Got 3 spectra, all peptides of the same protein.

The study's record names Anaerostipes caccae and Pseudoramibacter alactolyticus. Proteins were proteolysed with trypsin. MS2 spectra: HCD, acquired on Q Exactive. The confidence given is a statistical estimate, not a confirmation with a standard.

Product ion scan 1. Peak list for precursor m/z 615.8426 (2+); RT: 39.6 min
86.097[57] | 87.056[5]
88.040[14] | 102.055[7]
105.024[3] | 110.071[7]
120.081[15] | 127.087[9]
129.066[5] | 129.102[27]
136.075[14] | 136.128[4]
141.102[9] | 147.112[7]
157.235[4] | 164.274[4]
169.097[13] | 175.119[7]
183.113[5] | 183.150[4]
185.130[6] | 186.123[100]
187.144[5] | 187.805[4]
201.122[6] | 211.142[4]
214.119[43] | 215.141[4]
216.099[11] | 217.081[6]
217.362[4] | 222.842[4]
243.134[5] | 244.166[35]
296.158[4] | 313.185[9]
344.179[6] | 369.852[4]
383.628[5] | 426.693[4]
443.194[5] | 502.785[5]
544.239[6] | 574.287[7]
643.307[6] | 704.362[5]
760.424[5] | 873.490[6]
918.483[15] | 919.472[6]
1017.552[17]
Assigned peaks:
ion	m/z
y1 +K	147.112
y2 +P	244.166
y6	704.362
y8 +TL	918.483
y9 +V	1017.552
b2 +NV	214.119
b3 +V	313.185
y1-H2O	129.102
y6-NH3^2	344.179
b3-NH3	296.158
a1	87.056
a2	186.123
int(VT-H2O)	183.113
int(IP-CO)	183.150
int(VT)	201.122
int(IP)	211.142
int(LE)	243.134
immonium L/I	86.097
immonium E	102.055
Ranking:
- NVVTLEMSIPK: 98%

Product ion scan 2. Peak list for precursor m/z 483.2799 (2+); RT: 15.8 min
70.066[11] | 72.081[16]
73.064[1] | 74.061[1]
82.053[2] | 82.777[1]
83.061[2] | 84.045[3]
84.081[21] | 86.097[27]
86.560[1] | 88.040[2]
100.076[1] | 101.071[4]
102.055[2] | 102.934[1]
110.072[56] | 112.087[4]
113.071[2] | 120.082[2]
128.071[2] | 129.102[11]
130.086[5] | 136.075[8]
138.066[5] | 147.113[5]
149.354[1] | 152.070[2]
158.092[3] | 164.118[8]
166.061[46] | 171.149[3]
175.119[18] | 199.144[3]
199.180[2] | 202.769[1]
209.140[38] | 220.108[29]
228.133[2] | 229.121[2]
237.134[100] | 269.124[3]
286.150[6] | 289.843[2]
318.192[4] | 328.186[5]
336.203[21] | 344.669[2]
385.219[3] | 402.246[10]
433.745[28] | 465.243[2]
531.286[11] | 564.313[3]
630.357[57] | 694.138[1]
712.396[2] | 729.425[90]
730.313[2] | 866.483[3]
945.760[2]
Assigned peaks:
ion	m/z
y1 +R	175.119
y3 +VQ	402.246
y4 +E	531.286
y5 +V	630.357
y6 +V	729.425
y7 +H	866.483
y7^2	433.745
b2 +VH	237.134
b3 +V	336.203
b5 +VE	564.313
y1-NH3	158.092
y2-NH3	286.150
y3-NH3	385.219
y6-NH3	712.396
b3-H2O	318.192
a2	209.140
int(VV-CO)	171.149
int(VV)	199.144
int(VQ)	228.133
int(VVE)	328.186
int(HVVE)	465.243
immonium V	72.081
immonium E-H2O	84.045
immonium Q	101.071
immonium E	102.055
immonium H	110.072
immonium R-NH3	112.087
Ranking:
- VHVVEVQR: 99%

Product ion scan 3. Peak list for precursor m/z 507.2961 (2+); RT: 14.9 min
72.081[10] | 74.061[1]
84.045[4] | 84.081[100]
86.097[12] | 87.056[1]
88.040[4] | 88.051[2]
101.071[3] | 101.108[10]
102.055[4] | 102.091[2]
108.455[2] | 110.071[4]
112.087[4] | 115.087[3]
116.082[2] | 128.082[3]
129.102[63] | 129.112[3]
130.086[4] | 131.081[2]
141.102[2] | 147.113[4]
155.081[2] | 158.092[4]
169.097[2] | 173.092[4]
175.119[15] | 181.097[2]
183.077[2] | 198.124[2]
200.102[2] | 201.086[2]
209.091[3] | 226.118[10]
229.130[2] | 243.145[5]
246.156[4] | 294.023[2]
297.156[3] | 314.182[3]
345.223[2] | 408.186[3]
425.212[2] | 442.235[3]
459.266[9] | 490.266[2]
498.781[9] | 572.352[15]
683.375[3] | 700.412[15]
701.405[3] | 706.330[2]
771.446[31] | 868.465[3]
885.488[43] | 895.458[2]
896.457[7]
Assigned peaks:
ion	m/z
y1 +R	175.119
y2 +A	246.156
y3 +V	345.223
y4 +N	459.266
y5 +L	572.352
y6 +Q	700.412
y7 +A	771.446
y8 +N	885.488
b2 +KN	243.145
b3 +A	314.182
b4 +Q	442.235
y1-NH3	158.092
y2-NH3	229.130
y8-NH3	868.465
b2-NH3	226.118
b3-NH3	297.156
b4-NH3	425.212
a1	101.108
prec-NH3^2	498.781
int(AQ)	200.102
immonium V	72.081
immonium Q-NH3	84.045
immonium K-NH3	84.081
immonium L/I	86.097
immonium N	87.056
immonium Q	101.071
immonium R-NH3	112.087
immonium R	129.112
Ranking:
- KNAQLNVAR: 99%

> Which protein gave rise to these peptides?
Trigger factor (tig, E6MEG9, Pseudoramibacter alactolyticus).

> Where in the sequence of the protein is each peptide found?
NVVTLEMSIPK (11-21), VHVVEVQR (237-244), KNAQLNVAR (280-288).

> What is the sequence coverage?
Residue count: 28 covered of 445 total (6%).